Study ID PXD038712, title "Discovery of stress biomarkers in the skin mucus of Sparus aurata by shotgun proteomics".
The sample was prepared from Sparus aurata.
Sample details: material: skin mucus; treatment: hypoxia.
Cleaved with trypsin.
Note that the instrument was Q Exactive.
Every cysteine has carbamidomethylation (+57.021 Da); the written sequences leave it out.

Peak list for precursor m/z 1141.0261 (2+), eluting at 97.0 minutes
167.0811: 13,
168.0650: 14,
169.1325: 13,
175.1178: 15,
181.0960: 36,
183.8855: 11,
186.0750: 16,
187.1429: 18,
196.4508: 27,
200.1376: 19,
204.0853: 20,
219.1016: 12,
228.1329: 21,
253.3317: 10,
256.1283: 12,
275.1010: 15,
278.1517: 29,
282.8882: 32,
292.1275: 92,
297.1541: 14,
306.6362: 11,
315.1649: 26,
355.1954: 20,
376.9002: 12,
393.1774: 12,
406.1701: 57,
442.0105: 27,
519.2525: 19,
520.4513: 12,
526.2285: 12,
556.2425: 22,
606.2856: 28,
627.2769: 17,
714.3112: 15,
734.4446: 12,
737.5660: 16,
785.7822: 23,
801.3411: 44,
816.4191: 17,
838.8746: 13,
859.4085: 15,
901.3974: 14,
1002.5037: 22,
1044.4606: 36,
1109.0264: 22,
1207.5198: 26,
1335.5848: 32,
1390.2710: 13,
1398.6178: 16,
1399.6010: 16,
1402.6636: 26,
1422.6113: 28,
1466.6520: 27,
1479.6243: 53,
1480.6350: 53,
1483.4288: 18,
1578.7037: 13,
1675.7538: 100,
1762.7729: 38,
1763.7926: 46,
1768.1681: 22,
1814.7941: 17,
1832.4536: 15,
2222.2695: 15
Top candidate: YQNLSPVGSGAYGSVSSAYDMK 99%
PTMs: none | Elemental formula: C99H149N25O35S | Monoisotopic mass: 2280.0369 Da | Mass error: +0.3 ppm | Intensity explained: 53% | Cleavages seen: 16 of 21 | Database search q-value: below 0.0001 | Protein: mitogen-activated protein kinase (MAPK14, A0A671YS76) | Protein positions: 25-46 | Protein's organism: Sparus aurata
Assignments:
- NL-CO internal, 200.1376
- NL internal, 228.1329
- b2-NH3, 275.1010
- y2, 278.1517
- b2, 292.1275
- NLS-H2O internal, 297.1541
- NLS internal, 315.1649
- y3, 393.1774
- b3, 406.1701
- b4, 519.2525
- y4, 556.2425
- b5, 606.2856
- y5, 627.2769
- y6, 714.3112
- y7, 801.3411
- y10, 1044.4606
- y11, 1207.5198
- y13, 1335.5848
- y14, 1422.6113
- y15, 1479.6243
- y15+i, 1480.6350
- y16, 1578.7037
- y17, 1675.7538
- y18, 1762.7729